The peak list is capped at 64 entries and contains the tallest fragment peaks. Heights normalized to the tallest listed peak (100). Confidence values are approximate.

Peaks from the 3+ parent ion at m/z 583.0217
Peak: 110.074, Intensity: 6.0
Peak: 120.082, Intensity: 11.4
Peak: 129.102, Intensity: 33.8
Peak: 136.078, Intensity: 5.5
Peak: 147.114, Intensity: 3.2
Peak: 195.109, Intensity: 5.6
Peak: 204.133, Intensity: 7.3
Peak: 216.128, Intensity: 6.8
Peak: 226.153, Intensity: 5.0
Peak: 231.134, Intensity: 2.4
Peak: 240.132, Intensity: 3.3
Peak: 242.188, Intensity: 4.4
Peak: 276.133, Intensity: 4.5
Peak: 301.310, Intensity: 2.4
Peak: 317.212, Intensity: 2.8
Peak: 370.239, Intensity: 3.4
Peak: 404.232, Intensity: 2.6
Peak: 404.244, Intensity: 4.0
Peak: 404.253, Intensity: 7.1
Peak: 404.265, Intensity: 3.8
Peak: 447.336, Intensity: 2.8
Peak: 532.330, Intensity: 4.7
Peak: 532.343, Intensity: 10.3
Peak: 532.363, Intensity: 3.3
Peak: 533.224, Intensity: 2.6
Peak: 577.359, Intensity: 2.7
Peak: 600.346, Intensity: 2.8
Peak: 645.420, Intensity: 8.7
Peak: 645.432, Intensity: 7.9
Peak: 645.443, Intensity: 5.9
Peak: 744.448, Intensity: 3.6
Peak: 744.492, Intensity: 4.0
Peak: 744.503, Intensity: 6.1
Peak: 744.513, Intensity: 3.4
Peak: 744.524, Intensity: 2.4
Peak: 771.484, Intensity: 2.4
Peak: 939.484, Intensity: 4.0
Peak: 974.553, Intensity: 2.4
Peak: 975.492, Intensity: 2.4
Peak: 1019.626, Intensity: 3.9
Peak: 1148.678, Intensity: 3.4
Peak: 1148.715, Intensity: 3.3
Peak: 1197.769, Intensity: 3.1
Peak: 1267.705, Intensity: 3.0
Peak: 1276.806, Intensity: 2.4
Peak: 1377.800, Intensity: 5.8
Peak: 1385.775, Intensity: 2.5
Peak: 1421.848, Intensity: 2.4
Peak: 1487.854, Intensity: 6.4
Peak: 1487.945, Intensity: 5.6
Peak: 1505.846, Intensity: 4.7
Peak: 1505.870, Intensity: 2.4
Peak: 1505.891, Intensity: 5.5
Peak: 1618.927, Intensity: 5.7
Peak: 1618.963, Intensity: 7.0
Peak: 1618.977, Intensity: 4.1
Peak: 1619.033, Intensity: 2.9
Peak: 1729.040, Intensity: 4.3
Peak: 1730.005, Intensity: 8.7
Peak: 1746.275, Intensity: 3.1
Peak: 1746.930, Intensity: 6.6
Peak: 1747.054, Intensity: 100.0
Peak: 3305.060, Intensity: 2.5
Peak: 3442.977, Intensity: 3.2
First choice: KLQTKEFQVLKSLGK, 99%
Molecular formula: C80H139N21O22
Matched intensity: 57%
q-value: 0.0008
Organism: Homo sapiens
Neutral mass: 1746.043 Da
Fragment assignments:
immonium F 120.082
y1-18 129.102
y1 147.114
y2 204.133
b2 242.188
y3 317.212
b3 370.239
y4 404.253
y5 532.343
prec-17^3+ 577.359
y6 645.432
y13-18^2+ 744.448
y7 744.503
y9 1019.626
y10 1148.678
y12 1377.800
y13-18 1487.854
y13 1505.870
y14 1618.963
prec 1747.054

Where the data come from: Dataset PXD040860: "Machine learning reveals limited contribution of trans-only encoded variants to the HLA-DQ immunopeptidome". The specimen is from Homo sapiens. Conditions of this sample: run type: fraction series; strain: IHW09100; material: HLA-homozygous B lymphoblastoid cells; medium: RPMI with 15% fetal bovine serum and sodium pyruvate; extract: HLA-DQ-bound peptides (SPVL3 antibody affinity eluate); fraction: RP-HPLC fraction 21. Protease: none. Instrument: TripleTOF 5600.